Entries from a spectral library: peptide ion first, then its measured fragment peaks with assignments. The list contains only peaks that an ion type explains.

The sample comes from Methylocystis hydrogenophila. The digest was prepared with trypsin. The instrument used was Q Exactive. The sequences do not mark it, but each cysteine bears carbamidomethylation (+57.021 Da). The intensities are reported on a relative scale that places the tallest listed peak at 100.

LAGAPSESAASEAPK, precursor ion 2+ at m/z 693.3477
[101.071,1] = internal AG-CO,[129.066,2] = internal AG,[129.102,5] = y1-H2O,[141.102,1] = internal AP-CO,[147.113,3] = y1,[157.097,3] = internal PS-CO,
[157.134,17] = a2,[169.097,1] = internal AP,[185.092,6] = internal PS,[185.128,23] = b2,[200.103,7] = internal AGA,[226.156,2] = y2-H2O,
[242.150,72] = b3,[244.166,12] = y2,[285.192,34] = a4,[296.124,4] = internal PSE-H2O,[313.187,18] = b4,[314.135,3] = internal PSE,
[315.203,5] = y3,[401.166,3] = internal PSES,[444.246,2] = y4,[472.205,2] = internal PSESA,[528.255,5] = y11-H2O++,[531.278,7] = y5,
[537.259,72] = y11++,[543.238,3] = internal PSESAA,[572.777,5] = y12++,[602.314,6] = y6,[636.810,1] = y14++,[673.354,6] = y7,
[760.386,13] = y8,[871.420,1] = y9-H2O,[889.425,11] = y9,[976.457,15] = y10,[1055.491,4] = y11-H2O,[1073.510,100] = y11,
[1144.550,2] = y12,[1201.567,14] = y13,[1272.617,2] = y14
Confidence: near certain